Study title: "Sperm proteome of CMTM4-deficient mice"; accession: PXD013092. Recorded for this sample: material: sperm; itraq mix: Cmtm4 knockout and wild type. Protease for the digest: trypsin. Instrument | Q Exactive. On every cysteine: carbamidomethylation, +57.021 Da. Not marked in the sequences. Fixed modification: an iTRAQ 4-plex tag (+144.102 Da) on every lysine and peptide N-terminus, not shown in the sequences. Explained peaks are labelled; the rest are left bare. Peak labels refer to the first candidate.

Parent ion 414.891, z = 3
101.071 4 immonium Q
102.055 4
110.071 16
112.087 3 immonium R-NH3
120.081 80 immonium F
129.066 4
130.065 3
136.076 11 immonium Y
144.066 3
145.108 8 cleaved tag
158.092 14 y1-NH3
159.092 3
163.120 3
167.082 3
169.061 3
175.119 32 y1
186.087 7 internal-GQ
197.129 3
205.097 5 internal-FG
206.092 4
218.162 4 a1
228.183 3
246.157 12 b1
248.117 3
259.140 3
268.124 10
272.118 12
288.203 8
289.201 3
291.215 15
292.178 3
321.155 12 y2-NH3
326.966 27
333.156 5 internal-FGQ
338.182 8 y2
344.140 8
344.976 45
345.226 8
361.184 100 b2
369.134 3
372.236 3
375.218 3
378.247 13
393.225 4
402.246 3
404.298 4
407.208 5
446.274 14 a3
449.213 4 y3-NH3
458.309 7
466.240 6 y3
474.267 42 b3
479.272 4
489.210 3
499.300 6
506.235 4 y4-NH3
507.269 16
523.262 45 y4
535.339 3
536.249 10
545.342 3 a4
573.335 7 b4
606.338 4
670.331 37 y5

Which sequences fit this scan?
TDLVFGQYR, 0.99

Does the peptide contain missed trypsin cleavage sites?
Count: 0.

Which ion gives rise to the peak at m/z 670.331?
The peak at m/z 670.331 is assigned to y5, which represents the last 5 residues (FGQYR), charge 1+.

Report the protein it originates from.
2-oxoisovalerate dehydrogenase subunit alpha, mitochondrial (Bckdha, P50136), residues 148 to 156.